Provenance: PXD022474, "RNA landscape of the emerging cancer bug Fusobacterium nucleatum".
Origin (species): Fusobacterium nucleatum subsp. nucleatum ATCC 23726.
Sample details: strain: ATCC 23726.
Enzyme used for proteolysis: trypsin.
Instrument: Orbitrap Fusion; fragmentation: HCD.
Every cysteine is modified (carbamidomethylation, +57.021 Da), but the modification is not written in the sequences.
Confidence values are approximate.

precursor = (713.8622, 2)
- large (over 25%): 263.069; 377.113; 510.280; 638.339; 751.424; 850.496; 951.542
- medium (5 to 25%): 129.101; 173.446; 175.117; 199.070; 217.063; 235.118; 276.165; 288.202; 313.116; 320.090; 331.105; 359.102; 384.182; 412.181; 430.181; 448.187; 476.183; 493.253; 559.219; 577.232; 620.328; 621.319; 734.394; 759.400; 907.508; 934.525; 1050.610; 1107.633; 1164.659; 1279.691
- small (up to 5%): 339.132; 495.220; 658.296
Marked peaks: y1 at 175.117, int PH at 235.118, b2 at 263.069, y2 at 276.165, b4-CH4SO at 313.116, b3 at 320.090, b4-H2O at 359.102, b4 at 377.113, a5 at 448.187, b5 at 476.183, y4-NH3 at 493.253, y4 at 510.280, b6-H2O at 559.219, b6 at 577.232, y5-H2O at 620.328, y5-NH3 at 621.319, y5 at 638.339, b7-H2O at 658.296, y6-NH3 at 734.394, y6 at 751.424, y7 at 850.496, y8-NH3 at 934.525, y8 at 951.542, y9 at 1050.610, y10 at 1107.633, y11 at 1164.659, y12 at 1279.691
Leading candidate: M(+15.99)DGGVTVLQPHTR
Est. probability: 0.99
PTMs: oxidation on M1; Theoretical neutral mass: 1425.7034 Da; Precursor error: +4.5 ppm; Matched intensity: 87%; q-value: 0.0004; Protein match: Glucose-1-phosphate adenylyltransferase (glgC, Q8RF63); Protein positions: 83-95; Organism: Fusobacterium nucleatum; Measured neutral mass: 1425.710 Da